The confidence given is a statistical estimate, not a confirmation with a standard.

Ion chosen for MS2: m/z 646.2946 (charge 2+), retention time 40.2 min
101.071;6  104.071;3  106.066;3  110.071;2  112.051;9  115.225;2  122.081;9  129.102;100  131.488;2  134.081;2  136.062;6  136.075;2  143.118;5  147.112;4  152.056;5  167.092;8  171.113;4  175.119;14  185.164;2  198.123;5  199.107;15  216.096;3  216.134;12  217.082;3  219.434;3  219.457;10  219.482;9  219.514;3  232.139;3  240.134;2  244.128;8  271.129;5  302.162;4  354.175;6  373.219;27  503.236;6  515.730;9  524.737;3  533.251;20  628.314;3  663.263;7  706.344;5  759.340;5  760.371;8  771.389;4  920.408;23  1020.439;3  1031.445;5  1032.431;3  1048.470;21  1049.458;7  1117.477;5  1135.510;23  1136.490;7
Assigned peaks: 101.071 [Q immonium], 129.102 [a1], 171.113 [int. PT-CO], 175.119 [y1], 199.107 [int. PT], 216.096 [int. SQ], 216.134 [a2], 244.128 [b2], 354.175 [b3-H2O], 373.219 [y3], 515.730 [y8-H2O 2+], 524.737 [y8 2+], 533.251 [y4], 759.340 [b6], 760.371 [y6], 920.408 [y7], 1031.445 [y8-NH3], 1048.470 [y8], 1117.477 [b9]
Best candidate: (cam)-VSQC(cam)NLC(cam)PTR
Confidence: 70%
Also possible: other (30%)

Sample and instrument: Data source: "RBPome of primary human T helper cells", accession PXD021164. The material is from Homo sapiens. Experimental condition: material: CD4+ T helper cells (TH0 culture); treatment: UV crosslinking; extract: oligo-dT RNA interactome capture eluate, RNase treated. Proteolysis was carried out with trypsin. Precursors were fragmented using HCD; instrument: Q Exactive HF.